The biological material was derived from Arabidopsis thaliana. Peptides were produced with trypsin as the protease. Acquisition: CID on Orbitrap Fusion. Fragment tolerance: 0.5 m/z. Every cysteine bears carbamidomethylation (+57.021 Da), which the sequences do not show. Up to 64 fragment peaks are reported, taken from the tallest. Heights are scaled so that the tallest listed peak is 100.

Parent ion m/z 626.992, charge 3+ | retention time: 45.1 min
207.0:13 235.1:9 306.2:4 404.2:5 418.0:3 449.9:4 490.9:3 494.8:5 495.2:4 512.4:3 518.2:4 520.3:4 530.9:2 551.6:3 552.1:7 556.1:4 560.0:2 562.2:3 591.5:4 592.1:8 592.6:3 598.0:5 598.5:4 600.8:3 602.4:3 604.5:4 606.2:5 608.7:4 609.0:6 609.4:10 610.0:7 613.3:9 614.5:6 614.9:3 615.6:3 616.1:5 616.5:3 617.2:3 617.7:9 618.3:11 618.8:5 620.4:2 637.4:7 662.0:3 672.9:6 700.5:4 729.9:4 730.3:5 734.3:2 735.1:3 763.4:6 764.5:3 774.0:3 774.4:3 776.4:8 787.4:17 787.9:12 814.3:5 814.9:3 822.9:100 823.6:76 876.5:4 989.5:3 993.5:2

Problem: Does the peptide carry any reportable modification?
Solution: No, there is none to report.

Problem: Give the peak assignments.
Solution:
494.8  y8(2+)
637.4  y11(2+)
787.4  y14(2+)
822.9  y15(2+)
235.1  b2
306.2  b3
606.2  b6
613.3  y5-H2O
207.0  a2

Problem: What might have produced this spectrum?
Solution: SFADNATALKTQLDQQK (confidence 0.99)

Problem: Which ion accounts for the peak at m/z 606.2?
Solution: The peak at m/z 606.2 is assigned to b6, which represents the first 6 residues (SFADNA), charge 1+.

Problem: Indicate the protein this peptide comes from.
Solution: Membrane-associated protein VIPP1, chloroplastic (VIPP1, O80796), residues 167 to 183; the same sequence is also encoded elsewhere (other genes: 2).

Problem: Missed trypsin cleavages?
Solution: The enzyme failed to cut after K10, giving a count of 1.

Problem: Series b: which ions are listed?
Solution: b2, b3 and b6.